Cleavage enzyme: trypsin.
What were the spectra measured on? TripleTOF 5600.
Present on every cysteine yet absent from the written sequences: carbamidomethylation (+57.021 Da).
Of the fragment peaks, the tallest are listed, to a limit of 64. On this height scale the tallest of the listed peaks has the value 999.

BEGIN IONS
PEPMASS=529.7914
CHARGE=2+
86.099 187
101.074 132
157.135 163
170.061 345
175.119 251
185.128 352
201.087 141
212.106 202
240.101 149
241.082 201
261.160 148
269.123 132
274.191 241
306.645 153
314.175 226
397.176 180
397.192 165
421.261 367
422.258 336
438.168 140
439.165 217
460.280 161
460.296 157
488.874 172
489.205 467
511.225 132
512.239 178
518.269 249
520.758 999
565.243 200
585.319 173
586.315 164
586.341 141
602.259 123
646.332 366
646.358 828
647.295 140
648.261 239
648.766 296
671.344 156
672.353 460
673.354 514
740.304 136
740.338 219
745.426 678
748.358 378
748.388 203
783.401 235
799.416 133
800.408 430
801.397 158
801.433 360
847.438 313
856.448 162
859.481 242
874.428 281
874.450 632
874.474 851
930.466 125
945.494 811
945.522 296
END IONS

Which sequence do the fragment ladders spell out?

For precursor m/z 529.7914 and charge 2+: neutral mass 1057.568 Da.

y series, read from the C-terminus, starting from water plus a proton (19.018):
y1 175.119: +156.101 = R
y2 274.191: +99.072 = V
y 460.280: +186.089 = maybe W, or S + V; order not shown
y 646.358: +186.078 = maybe W, or A + D, or E + G; order not shown
y 745.426: +99.068 = V
y 874.474: +129.048 = E
y 945.494: +71.020 = A
Difference between MH+ and the last y ion: 113.08 = L/I

b ladder, starting at 1.007 for a proton, read from the N-terminus:
b2 185.128: +184.121 = maybe A + L/I; order not shown
b3 314.175: +129.047 = E

Sequence with mass gaps: LAEV(186.078 Da)(186.089 Da)VR. Read L as L or I.

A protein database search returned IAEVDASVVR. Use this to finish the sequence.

DA weighs 186.064, for the gap of 186.078.
SV weighs 186.100, for the gap of 186.089.
The peptide's calculated mass is 1057.577 Da.

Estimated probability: 0.99
Matched peaks:
Imm-L/I 86.099
a2 157.135
y1 175.119
b2 185.128
y2 274.191
b3 314.175
y4 460.280
y6 646.358
y7 745.426
y8-H2O 856.448
y8 874.474
y9 945.494